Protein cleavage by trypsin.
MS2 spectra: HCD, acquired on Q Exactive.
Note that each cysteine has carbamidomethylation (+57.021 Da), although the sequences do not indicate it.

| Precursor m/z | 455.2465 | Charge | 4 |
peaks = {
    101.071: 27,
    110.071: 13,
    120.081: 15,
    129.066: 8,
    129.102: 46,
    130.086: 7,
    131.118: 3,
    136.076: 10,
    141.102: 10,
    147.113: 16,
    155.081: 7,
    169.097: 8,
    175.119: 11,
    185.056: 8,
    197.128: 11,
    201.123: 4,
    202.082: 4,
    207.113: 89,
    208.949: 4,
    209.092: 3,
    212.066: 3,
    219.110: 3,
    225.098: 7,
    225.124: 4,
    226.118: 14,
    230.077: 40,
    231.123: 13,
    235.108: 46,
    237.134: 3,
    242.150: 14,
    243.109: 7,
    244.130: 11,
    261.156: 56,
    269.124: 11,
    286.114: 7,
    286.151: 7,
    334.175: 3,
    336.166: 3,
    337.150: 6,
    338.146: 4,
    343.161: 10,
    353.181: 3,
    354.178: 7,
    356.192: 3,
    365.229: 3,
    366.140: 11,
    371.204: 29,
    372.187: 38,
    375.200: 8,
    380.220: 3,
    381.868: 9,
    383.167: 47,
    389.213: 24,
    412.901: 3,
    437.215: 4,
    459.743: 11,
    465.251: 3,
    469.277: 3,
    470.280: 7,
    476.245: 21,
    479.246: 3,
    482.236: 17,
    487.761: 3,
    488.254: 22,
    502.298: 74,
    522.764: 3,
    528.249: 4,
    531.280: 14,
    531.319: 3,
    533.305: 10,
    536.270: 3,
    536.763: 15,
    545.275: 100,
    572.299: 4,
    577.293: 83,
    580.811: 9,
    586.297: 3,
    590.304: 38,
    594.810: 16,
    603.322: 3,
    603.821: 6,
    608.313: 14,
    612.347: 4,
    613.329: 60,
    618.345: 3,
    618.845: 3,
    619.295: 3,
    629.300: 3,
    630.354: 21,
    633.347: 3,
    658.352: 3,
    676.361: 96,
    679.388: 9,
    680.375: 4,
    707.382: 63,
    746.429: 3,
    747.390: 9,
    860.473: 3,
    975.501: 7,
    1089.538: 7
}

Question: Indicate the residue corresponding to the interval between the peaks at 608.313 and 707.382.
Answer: Observed 99.069, residue mass 99.068, matched to valine (V).

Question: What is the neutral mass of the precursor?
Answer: The neutral mass is 1816.957 Da, from (m/z − 1.00728) × 4.

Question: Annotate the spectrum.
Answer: 147.113: y1 +K, 261.156: y2 +N, 389.213: y3 +Q, 502.298: y4 +I, 630.354: y5 +Q, 230.077: b2 +DN, 343.161: b3 +I, 608.313: b5 +KH, 707.382: b6 +V, 459.743: b9^2 +PGG, 975.501: b10 +G, 488.254: b10^2, 1089.538: b11 +N, 545.275: b11^2, 594.810: b12^2 +V, 129.102: y1-H2O, 130.086: y1-NH3, 244.130: y2-NH3, 371.204: y3-H2O, 372.187: y3-NH3, 613.329: y5-NH3, 212.066: b2-H2O, 590.304: b5-H2O, 479.246: b10-H2O^2, 536.270: b11-H2O^2, 536.763: b11-NH3^2, 586.297: b12-NH3^2, 202.082: a2, 679.388: a6, 155.081: PG internal, 197.128: VP internal, 237.134: HV internal, 242.150: QI internal, 243.109: QN internal, 269.124: PGGG internal, 286.114: GGGN internal, 356.192: IQN internal, 365.229: KHV internal, 383.167: PGGGN internal, 469.277: VQIQ internal, 482.236: PGGGNV internal, 101.071: immonium Q, 110.071: immonium H

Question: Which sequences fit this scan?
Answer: DNIKHVPGGGNVQIQNK (confidence 99%)

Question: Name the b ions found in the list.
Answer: b2, b3, b5, b6, b9, b10, b11 and b12.

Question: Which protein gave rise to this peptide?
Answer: Microtubule-associated protein 4 (MAP4, P27816), residues 1012 to 1028.

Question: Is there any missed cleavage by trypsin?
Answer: 1, namely after K4.

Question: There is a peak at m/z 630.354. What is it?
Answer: m/z 630.354 is labelled y5, which refers to the last 5 residues (QIQNK), charge 1+.